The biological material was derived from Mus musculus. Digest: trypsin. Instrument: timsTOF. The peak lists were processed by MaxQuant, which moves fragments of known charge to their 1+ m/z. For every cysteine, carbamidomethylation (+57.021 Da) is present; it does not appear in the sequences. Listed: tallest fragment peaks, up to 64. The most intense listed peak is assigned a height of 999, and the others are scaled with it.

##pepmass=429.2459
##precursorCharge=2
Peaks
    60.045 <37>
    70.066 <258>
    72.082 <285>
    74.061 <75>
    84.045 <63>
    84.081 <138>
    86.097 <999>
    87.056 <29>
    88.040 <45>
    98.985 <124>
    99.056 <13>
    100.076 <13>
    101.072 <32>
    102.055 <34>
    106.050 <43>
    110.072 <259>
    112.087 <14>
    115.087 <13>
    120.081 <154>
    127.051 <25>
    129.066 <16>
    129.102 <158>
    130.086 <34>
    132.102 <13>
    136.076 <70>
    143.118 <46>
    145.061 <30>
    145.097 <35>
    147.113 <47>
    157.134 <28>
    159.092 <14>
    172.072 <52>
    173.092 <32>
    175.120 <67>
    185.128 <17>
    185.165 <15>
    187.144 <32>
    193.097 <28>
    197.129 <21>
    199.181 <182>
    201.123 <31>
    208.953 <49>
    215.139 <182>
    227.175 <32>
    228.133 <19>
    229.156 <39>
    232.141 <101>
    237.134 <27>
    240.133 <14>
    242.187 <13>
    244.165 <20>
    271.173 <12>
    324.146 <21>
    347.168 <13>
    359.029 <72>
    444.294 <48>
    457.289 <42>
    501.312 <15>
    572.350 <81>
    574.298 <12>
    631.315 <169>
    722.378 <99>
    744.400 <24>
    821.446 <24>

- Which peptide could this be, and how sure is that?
  LLGNIDGR - 99%

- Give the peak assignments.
  imm L/I 86.097, a2 199.181, y6 631.315, y2 232.141, y1 175.120, imm D 88.040, b2 227.175, imm N 87.056, y7 744.400, imm R-NH3 112.087, y3 347.168, y5 574.298

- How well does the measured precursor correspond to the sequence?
  The deviation from the calculated m/z of 429.2456 is +0.7 ppm.

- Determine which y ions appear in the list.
  y1, y2, y3, y5, y6 and y7.

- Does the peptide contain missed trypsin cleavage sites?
  Count: 0.